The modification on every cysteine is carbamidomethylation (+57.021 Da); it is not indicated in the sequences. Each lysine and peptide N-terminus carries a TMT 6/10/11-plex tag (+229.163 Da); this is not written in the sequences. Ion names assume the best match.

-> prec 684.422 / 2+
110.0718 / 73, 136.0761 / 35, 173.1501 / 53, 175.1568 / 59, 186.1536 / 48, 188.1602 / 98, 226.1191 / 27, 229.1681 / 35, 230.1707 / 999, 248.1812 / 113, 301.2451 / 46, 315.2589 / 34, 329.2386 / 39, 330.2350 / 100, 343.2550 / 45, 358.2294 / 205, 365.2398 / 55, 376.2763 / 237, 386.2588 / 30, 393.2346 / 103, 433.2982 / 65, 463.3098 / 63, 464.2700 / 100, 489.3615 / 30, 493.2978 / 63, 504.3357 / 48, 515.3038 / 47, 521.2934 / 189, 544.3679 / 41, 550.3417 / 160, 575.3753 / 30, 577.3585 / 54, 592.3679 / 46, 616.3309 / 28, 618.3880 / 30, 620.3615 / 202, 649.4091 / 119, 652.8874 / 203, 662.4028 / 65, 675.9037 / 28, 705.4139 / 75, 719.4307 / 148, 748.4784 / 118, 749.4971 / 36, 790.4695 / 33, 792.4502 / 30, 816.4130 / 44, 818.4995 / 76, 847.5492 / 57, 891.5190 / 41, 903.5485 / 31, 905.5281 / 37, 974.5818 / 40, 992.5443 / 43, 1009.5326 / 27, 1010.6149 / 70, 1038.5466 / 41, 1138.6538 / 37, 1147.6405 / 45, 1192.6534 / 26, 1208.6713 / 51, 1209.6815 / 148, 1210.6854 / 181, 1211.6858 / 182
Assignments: 376.2763 -> y1 +K | 463.3098 -> y2 +S | 550.3417 -> y3 +S | 649.4091 -> y4 +V | 748.4784 -> y5 +V | 847.5492 -> y6 +V | 1010.6149 -> y7 +Y | 358.2294 -> b1 +Q | 521.2934 -> b2 +Y | 620.3615 -> b3 +V | 719.4307 -> b4 +V | 818.4995 -> b5 +V | 905.5281 -> b6 +S | 330.2350 -> a1 | 493.2978 -> a2 | 592.3679 -> a3 | 675.9037 -> p-17^2 | 136.0761 -> immonium Y | 230.1707 -> whole tag
ID: QYVVVSSK
Estimated confidence: high
Could also be: -
Formula: C57[13C]8H108N12[15N]2O17 | Explained intensity: 52% | Species: Homo sapiens | Observed mass: 1366.829 Da

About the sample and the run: organism=Homo sapiens. Recorded for this sample: run type: fraction series; material: synovial tissue; mixed groups: rheumatoid arthritis pools and osteoarthritis pools; extract: high pH reversed-phase peptide fraction. Proteolysis was carried out with trypsin. Spectra were recorded on Q Exactive using HCD fragmentation.